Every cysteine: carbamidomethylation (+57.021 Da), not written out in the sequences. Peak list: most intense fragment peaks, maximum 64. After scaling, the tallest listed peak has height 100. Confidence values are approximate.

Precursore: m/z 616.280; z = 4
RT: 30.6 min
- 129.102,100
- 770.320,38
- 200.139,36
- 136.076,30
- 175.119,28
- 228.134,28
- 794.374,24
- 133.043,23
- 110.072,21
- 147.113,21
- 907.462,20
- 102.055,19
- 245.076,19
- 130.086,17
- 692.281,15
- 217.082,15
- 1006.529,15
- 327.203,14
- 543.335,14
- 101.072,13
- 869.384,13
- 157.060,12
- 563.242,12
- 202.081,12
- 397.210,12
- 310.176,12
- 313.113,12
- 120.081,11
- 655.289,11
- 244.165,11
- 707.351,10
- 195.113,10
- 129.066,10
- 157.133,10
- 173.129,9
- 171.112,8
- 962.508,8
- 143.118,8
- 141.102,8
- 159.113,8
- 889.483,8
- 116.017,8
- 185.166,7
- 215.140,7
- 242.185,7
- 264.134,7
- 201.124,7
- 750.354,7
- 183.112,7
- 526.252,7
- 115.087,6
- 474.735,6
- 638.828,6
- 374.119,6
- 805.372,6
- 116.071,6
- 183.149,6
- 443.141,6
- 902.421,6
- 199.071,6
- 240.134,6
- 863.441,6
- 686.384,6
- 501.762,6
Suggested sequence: KLMGIKSEDEAGCSSVDEESYK (probable, 90%)
Modified residues: only the fixed ones
Molecular formula: C101H164N26O41S2
Monoisotopic mass: 2461.0989 Da
Explained intensity: 38%
Protein match: Arginine/serine-rich coiled-coil protein 2 (RSRC2, Q7L4I2)
Species: Homo sapiens
Measured neutral mass: 2461.091 Da
Labelled peaks:
- 129.102,100 y_1-H2O
- 770.320,38 y_6
- 200.139,36 unassigned
- 136.076,30 imm. Y
- 175.119,28 unassigned
- 228.134,28 unassigned
- 794.374,24 unassigned
- 133.043,23 imm. C(cam)
- 110.072,21 unassigned
- 147.113,21 y_1
- 907.462,20 unassigned
- 102.055,19 imm. E
- 245.076,19 unassigned
- 130.086,17 y_1-NH3
- 692.281,15 unassigned
- 217.082,15 unassigned
- 1006.529,15 unassigned
- 327.203,14 unassigned
- 543.335,14 b_5
- 101.072,13 unassigned
- 869.384,13 y_7
- 157.060,12 unassigned
- 563.242,12 unassigned
- 202.081,12 unassigned
- 397.210,12 y_3
- 310.176,12 y_2
- 313.113,12 unassigned
- 120.081,11 unassigned
- 655.289,11 y_5
- 244.165,11 unassigned
- 707.351,10 unassigned
- 195.113,10 unassigned
- 129.066,10 unassigned
- 157.133,10 unassigned
- 173.129,9 unassigned
- 171.112,8 unassigned
- 962.508,8 unassigned
- 143.118,8 unassigned
- 141.102,8 unassigned
- 159.113,8 unassigned
- 889.483,8 unassigned
- 116.017,8 unassigned
- 185.166,7 unassigned
- 215.140,7 unassigned
- 242.185,7 b_2
- 264.134,7 unassigned
- 201.124,7 unassigned
- 750.354,7 unassigned
- 183.112,7 unassigned
- 526.252,7 y_4
- 115.087,6 unassigned
- 474.735,6 unassigned
- 638.828,6 unassigned
- 374.119,6 int. EDE
- 805.372,6 unassigned
- 116.071,6 unassigned
- 183.149,6 unassigned
- 443.141,6 unassigned
- 902.421,6 unassigned
- 199.071,6 unassigned
- 240.134,6 unassigned
- 863.441,6 unassigned
- 686.384,6 unassigned
- 501.762,6 b_9(2+)

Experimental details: Organism(s): Homo sapiens. Experimental condition: material: peripheral blood mononuclear cells; treatment: inflammatory stimulation plus dexamethasone; extract: nuclear proteins; method: Q Exactive LC-MS/MS. Digestion was done with trypsin. Fragmentation was done with HCD.